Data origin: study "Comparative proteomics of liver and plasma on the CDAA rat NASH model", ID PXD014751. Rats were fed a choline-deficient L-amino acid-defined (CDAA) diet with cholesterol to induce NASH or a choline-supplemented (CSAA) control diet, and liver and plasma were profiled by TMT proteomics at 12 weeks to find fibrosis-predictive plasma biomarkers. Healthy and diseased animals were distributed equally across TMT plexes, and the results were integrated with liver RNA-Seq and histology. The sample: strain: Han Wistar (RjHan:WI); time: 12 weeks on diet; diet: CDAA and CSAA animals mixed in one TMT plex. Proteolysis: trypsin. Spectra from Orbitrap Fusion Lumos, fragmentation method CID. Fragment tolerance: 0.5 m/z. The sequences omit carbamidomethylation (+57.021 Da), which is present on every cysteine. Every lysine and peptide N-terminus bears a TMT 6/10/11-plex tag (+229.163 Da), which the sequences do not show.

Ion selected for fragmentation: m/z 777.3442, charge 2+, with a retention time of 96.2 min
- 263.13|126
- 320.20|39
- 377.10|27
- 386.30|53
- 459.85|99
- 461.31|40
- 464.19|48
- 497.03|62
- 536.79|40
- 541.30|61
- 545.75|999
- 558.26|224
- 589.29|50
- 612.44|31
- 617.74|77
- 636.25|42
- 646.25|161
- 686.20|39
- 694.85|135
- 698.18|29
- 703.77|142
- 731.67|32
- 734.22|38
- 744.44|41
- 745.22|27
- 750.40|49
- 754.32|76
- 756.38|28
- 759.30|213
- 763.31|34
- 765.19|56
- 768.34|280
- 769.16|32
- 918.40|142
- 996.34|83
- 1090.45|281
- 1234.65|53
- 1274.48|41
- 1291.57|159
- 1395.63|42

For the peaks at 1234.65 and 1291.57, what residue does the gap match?
Between the peaks lies a gap of 56.92, matching glycine (G), for which the residue mass is 57.02.

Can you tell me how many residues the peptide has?
Its length is 13 residues.

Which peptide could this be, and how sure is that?
RGDACEGDSGGPF, high

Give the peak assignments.
263.13: y2+; 320.20: y3+; 377.10: y4+; 386.30: b1+; 459.85: b6++; 464.19: y5+; 541.30: b3-NH3+; 545.75: b8++; 558.26: b3+; 589.29: b9++; 612.44: b4-NH3+; 617.74: b10++; 636.25: y7+; 646.25: b11++; 694.85: b12++; 765.19: y8+; 768.34: precursor-H2O++; 918.40: b6+; 996.34: y10+; 1090.45: b8+; 1234.65: b10+; 1274.48: b11-NH3+; 1291.57: b11+